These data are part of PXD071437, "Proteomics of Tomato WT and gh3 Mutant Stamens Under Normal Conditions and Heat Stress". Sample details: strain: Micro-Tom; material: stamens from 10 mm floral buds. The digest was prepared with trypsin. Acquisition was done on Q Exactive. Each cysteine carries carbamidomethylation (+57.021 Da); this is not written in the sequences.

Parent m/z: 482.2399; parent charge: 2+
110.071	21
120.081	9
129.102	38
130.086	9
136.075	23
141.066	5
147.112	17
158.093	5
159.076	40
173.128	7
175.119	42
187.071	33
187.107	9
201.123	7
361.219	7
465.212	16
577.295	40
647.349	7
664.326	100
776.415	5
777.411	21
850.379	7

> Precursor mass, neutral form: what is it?
962.465 Da, from (m/z − 1.00728) × 2.

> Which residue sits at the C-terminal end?
R, that is, arginine.

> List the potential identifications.
DALSSESVR
Reliability: 99%

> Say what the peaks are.
y6 (664.326); y1 (175.119); a2 (159.076); y5 (577.295); b2 (187.071); y7 (777.411); internal SV (187.107); y3 (361.219); internal LS (201.123); internal LS-CO (173.128); y1-NH3 (158.093)

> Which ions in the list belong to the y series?
y1, y3, y5, y6 and y7.

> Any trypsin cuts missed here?
Zero missed sites.